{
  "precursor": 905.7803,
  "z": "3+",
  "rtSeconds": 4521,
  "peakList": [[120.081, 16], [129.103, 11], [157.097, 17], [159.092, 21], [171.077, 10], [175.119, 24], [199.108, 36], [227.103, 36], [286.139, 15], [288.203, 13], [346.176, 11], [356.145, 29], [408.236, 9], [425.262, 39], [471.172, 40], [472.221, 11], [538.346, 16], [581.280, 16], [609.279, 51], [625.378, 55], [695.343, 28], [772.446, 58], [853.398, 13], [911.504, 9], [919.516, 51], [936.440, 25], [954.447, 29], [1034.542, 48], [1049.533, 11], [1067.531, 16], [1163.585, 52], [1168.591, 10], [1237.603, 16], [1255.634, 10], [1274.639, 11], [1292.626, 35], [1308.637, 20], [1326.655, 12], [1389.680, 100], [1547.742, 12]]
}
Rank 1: [+43.0058]-LEWHPFTLTSAPEEDFFSIHIR
P(correct): 0.99
PTMs: carbamylation on the N-terminus | Formula: C127H179N31O36 | Theoretical neutral mass: 2714.3129 Da | Error: +2.3 ppm | Matched intensity: 94% | Measured neutral mass: 2714.319 Da | Residues the ladder does not order: P5-F6, S10-A11
Interpreted peaks: 175.119: y1; 288.203: y2; 425.262: y3; 538.346: y4; 625.378: y5; 772.446: y6; 919.516: y7; 1034.542: y8; 1163.585: y9; 1292.626: y10; 1389.680: y11; 695.343: y11++; 1547.742: y13; 157.097: b1; 286.139: b2; 472.221: b3; 609.279: b4; 853.398: b6; 954.447: b7; 1067.531: b8; 1326.655: b11; 408.236: y3-NH3; 936.440: b7-H2O; 1237.603: b10-H2O; 1308.637: b11-H2O; 129.103: a1; 581.280: a4; 199.108: internal PE-CO; 227.103: internal PE; 346.176: internal PFT; 356.145: internal PEE; 471.172: internal PEED; 120.081: imm. F; 159.092: imm. W

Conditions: Material from Homo sapiens was analysed. Experimental condition: clinical group: histologically normal; time: adult; material: monocytes; extract: basic reversed-phase peptide fractionation; method: basic reversed-phase fractionation, LTQ Orbitrap Elite; fraction: 02. Fragmentation was carried out by HCD.